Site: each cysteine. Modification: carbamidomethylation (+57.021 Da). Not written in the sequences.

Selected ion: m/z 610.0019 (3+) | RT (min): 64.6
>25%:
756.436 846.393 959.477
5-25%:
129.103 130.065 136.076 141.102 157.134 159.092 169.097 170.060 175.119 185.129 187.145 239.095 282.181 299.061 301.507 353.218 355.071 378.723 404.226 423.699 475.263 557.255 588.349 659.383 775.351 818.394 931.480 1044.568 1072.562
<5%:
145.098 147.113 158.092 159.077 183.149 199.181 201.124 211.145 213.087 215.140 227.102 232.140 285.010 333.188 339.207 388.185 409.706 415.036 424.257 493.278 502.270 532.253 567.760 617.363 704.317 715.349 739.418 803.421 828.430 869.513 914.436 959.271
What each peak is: int PA-CO at 141.102, int AL-CO at 157.134, y1-NH3 at 158.092, int AS at 159.077, int PA at 169.097, y1 at 175.119, int IP-CO at 183.149, int AL at 185.129, int IP at 211.145, int PD at 213.087, int IPA at 282.181, y3 at 333.188, int PALA at 353.218, y8^2 at 378.723, b7^2 at 388.185, y4 at 404.226, b8^2 at 423.699, int PALAA at 424.257, y5 at 475.263, b5 at 557.255, y6 at 588.349, y7 at 659.383, b6 at 704.317, y8-NH3 at 739.418, y8 at 756.436, b7 at 775.351, a8 at 818.394, b8 at 846.393, y9 at 869.513, a9 at 931.480, b9 at 959.477, a10 at 1044.568, b10 at 1072.562
Suggested sequence: MGRPDFAALIPALAASAR
Confidence: almost certain, 99%
Close rivals: none
Modified residues: none
Formula: C81H134N24O22S
Error: +0.7 ppm
Backbone bonds with an ion: 12 of 17
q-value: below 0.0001
Species: Streptomyces peucetius
Observed mass: 1826.984 Da
Order taken from the database: M1-D5, S16-A17

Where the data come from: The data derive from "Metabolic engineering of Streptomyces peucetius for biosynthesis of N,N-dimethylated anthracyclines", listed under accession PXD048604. Species sampled: Streptomyces peucetius subsp. caesius. Digestion enzyme: trypsin. The mass spectrometer used was Q Exactive HF, with HCD as the fragmentation method.